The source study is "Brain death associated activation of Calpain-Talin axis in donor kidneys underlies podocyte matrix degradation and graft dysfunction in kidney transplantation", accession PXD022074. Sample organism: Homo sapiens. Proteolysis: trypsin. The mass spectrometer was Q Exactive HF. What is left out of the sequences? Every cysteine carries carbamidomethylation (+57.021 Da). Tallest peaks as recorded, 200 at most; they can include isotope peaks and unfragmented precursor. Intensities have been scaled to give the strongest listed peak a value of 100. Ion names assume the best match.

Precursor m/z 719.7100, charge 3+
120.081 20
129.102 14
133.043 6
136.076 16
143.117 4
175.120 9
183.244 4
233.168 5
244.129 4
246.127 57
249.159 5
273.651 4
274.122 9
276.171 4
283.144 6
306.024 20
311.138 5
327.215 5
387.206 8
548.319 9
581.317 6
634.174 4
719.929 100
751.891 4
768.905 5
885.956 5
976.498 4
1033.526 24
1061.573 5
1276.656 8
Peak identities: 175.120 is y1; 548.319 is y4; 1033.526 is y9; 581.317 is y10++; 1276.656 is y11; 768.905 is y13++; 885.956 is y15++; 274.122 is b2; 387.206 is b3; 133.043 is a1; 246.127 is a2; 244.129 is internal DK; 283.144 is internal YF-CO; 311.138 is internal YF; 120.081 is imm F; 136.076 is imm Y
Likeliest peptide: CLLAYFLDKGADELPYLR - 99%
Mods: only the fixed ones; Chemical formula: C100H153N23O28S; Error: +4.9 ppm; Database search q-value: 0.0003; Protein match: 6-phosphofructo-2-kinase/fructose-2,6-bisphosphatase 2 (PFKFB2, O60825); Residues whose order the peaks leave open: C1-L2, A4-Y5, F6-L7, G10-L14, P15-L17